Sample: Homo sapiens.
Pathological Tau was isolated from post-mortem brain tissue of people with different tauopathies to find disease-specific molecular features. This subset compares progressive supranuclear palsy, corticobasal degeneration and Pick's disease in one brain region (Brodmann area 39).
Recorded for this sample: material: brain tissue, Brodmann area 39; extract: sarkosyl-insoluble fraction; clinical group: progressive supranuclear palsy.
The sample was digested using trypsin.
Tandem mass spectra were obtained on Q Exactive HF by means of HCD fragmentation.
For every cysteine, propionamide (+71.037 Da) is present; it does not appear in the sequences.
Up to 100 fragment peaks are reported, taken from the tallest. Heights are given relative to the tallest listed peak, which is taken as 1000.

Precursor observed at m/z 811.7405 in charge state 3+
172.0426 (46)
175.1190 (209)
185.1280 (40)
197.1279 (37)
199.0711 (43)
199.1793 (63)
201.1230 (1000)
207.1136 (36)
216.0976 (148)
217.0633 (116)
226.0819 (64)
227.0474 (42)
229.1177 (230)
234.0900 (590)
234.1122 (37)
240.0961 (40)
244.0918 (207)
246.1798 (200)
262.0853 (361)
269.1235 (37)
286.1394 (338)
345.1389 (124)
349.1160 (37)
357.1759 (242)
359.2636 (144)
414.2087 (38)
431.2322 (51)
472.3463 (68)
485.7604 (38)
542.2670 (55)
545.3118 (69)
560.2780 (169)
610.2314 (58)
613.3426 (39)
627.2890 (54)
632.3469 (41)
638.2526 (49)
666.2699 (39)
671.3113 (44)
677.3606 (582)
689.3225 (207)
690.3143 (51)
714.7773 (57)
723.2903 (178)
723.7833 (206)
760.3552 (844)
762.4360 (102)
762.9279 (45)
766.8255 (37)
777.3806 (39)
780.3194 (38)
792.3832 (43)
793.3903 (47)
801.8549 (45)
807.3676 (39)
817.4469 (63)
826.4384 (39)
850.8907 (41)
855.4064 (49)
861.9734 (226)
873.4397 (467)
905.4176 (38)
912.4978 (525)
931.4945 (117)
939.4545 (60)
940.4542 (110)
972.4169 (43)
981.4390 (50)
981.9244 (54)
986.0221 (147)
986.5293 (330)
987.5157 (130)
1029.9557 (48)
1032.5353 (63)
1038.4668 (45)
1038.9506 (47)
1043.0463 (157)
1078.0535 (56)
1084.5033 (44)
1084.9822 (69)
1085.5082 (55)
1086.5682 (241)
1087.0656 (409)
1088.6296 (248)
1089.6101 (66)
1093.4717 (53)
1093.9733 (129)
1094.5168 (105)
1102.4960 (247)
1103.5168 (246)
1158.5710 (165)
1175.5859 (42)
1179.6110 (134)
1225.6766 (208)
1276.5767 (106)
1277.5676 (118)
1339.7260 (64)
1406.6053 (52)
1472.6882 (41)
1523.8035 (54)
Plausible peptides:
1. SCSNFTAQALNHGTETEVLLVK	99%
Mods: only the fixed ones
Molecular formula: C104H169N29O36S
Error: -0.4 ppm
Explained intensity: 34%
Bonds covered: 13 of 21
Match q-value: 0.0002
Residues the ladder does not order: S1-C2, A9-L10, G13-V18, V21-K22
Ions assigned:
- y2, 246.1798
- y3, 359.2636
- y4, 472.3463
- y10, 1088.6296
- y11, 1225.6766
- y11^2, 613.3426
- y12, 1339.7260
- y14^2, 762.4360
- y15^2, 826.4384
- y16^2, 861.9734
- y17^2, 912.4978
- y18^2, 986.0221
- y19^2, 1043.0463
- y20^2, 1086.5682
- b2, 262.0853
- b3, 349.1160
- b5, 610.2314
- b18^2, 981.4390
- b20^2, 1094.5168
- y15-H2O^2, 817.4469
- y20-NH3^2, 1078.0535
- b18-H2O^2, 972.4169
- b20-H2O^2, 1085.5082
- a2, 234.0900
- y18^2+i, 986.5293
- y20^2+i, 1087.0656